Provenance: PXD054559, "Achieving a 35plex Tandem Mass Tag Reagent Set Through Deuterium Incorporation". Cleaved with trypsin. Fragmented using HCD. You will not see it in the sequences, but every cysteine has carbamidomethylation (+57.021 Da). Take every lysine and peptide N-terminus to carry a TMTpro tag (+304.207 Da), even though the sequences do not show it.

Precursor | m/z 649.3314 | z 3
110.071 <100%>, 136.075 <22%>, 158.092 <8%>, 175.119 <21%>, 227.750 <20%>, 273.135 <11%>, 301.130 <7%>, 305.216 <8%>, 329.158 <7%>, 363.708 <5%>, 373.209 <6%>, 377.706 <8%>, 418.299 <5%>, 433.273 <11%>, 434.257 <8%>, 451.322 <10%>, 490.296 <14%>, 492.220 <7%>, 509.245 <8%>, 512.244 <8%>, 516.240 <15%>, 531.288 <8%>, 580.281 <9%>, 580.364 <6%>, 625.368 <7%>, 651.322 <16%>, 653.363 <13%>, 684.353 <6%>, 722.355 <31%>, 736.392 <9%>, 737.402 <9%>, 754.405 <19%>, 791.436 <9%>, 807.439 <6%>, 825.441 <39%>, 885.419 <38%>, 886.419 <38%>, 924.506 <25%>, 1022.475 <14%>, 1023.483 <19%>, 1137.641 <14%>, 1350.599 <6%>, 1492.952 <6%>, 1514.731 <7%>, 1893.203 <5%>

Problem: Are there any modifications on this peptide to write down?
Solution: No reportable modification.

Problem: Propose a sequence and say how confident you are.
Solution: QGYTAVHYAAAYGNR
Probability correct: 99%

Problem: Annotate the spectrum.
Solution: y1 (175.12), y4 (509.25), y5 (580.28), y6 (651.32), y7 (722.36), y8 (885.42), y9 (1022.48), b1 (433.27), b2 (490.30), b3 (653.36), b4 (754.41), b5 (825.44), b6 (924.51), b7²⁺ (531.29), y1-NH3 (158.09), y3-NH3 (329.16), y4-NH3 (492.22), b4-H2O (736.39), b5-H2O (807.44), a3 (625.37), int HY-CO (273.14), int HY (301.13), imm(H) (110.07), imm(Y) (136.08), whole tag (305.22), y8 iso1 (886.42)

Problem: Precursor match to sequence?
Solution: Error in ppm: -2.2 (calculated m/z 649.3328).